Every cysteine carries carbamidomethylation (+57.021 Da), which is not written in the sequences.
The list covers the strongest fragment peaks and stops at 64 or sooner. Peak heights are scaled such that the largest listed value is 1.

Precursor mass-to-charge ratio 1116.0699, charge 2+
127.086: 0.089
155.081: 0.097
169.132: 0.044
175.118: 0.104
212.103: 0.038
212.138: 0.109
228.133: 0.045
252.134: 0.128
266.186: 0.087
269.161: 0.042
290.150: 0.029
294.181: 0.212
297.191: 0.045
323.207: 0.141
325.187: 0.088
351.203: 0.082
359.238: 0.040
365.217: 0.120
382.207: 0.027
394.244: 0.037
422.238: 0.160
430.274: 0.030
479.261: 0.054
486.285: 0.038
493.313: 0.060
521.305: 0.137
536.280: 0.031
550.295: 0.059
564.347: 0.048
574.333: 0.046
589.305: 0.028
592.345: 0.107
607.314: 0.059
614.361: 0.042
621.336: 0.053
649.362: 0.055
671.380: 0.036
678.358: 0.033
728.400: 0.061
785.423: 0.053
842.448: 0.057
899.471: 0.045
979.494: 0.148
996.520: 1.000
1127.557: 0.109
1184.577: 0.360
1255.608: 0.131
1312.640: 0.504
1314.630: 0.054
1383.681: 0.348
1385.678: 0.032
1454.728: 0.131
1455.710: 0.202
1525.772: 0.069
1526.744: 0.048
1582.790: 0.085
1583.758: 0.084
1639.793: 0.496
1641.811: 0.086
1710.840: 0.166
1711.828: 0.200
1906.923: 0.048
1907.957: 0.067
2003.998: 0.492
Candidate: GLGPPVAGGAAAGAGMPGGGGGPSAALR (prob. 99%)
Mods: none
Elemental formula: C94H155N31O30S
Mass error: -1.1 ppm
Cleavages seen: 22 of 27
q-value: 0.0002
Neutral mass: 2230.125 Da
Residues whose order the peaks leave open: G1-G3, G9-A10, P23-S24, A26-L27
Matched peaks: 996.520 y12; 1312.640 y16; 1639.793 y21; 2003.998 y25; 1184.577 y14; 1383.681 y17; 294.181 int PPV; 1710.840 y22; 422.238 b5; 979.494 y12-17; 521.305 b6; 1255.608 y15; 1454.728 y18; 252.134 int GPP; 365.217 int LGPP; 1127.557 y13; 592.345 b7; 175.118 y1; 155.081 int GP; 127.086 int GP-28; 325.187 b4; 1582.790 y20; 351.203 int GPPV; 728.400 y8; 493.313 a6; 842.448 y10; 649.362 b8; 479.261 int PPVAGG; 785.423 y9; 564.347 a7; 1906.923 y24; 574.333 b7-18; 228.133 b3; 297.191 a4; 899.471 y11; 614.361 y6; 359.238 y3; 212.103 int PGG; 394.244 a5; 671.380 y7; 430.274 y4; 382.207 int PVAGG

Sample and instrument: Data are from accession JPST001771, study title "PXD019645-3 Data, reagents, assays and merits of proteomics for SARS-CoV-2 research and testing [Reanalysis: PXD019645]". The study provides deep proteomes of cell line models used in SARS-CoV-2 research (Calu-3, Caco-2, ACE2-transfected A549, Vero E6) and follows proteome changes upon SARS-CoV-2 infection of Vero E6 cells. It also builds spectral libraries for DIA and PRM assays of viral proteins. Experimental condition: material: cells. The sample was digested using trypsin. MS instrument: Orbitrap Fusion Lumos.